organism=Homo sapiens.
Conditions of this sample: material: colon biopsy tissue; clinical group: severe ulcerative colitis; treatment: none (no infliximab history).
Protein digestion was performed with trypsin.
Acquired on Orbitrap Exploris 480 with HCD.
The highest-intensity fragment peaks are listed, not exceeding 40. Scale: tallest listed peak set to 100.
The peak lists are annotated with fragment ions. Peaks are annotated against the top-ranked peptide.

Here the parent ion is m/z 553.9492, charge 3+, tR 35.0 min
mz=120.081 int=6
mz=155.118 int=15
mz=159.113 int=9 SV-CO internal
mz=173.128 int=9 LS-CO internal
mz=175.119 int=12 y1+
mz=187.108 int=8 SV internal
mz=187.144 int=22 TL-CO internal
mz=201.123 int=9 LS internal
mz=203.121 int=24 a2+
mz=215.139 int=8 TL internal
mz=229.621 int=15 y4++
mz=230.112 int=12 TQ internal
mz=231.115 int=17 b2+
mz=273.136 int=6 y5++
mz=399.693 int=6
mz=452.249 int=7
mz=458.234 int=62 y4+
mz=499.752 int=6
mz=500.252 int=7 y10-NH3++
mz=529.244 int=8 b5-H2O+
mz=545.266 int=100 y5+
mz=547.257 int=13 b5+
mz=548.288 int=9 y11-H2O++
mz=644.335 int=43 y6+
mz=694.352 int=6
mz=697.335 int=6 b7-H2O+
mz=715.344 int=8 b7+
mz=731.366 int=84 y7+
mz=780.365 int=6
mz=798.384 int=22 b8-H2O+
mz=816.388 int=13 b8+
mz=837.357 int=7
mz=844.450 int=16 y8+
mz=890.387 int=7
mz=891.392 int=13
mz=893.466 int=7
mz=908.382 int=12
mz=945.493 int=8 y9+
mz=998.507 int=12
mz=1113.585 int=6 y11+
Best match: VMTQSPATLSVSPGER
Confidence: 99%
Formula: C69H118N20O25S
Calculated mass: 1658.8298 Da
Bonds covered: 9 of 15
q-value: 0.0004
Precursor neutral mass: 1658.826 Da
Specificity: one end was not made by the enzyme